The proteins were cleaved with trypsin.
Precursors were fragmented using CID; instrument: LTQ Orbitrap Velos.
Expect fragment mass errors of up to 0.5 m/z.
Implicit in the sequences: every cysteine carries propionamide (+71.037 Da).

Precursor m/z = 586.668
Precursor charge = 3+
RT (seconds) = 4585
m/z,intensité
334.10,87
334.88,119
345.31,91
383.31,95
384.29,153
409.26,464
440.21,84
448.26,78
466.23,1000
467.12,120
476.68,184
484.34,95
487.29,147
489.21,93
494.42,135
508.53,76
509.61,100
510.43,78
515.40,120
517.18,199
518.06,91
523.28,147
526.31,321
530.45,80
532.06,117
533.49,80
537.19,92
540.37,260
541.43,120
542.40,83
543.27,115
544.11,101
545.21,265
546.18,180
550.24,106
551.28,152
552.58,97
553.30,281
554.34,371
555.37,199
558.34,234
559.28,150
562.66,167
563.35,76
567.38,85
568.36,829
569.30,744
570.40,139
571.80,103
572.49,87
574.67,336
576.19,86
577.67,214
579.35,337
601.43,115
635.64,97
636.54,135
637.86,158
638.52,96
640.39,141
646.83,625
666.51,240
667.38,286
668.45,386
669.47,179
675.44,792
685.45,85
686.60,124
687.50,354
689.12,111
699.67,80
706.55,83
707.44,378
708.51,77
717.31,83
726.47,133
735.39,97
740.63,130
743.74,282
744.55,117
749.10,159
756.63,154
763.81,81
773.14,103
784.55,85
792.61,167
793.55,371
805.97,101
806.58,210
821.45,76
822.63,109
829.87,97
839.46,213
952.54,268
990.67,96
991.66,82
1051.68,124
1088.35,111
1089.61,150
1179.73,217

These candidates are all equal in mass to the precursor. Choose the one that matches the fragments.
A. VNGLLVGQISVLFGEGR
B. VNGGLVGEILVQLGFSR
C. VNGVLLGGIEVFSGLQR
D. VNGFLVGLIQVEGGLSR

It's B: VNGGLVGEILVQLGFSR. A count of matched b and y ions gives 7 for A, 15 for B, 9 for C and 6 for D.

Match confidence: 98%
Fragment matches:
y3 +FSR: 409.26
y4 +G: 466.23
y5 +L: 579.35
y6 +Q: 707.44
y7 +V: 806.58
y15²⁺: 773.14
b6: 540.37
b8 +GE: 726.47
b9 +I: 839.46
b10 +L: 952.54
b11 +V: 1051.68
b11²⁺: 526.31
b12 +Q: 1179.73
b13²⁺ +L: 646.83
b14²⁺ +G: 675.44
b15²⁺ +F: 749.10
b16²⁺ +S: 792.61
y4-H2O: 448.26
b6-NH3: 523.28
y4+i: 467.12
b6+i: 541.43
y6+i: 708.51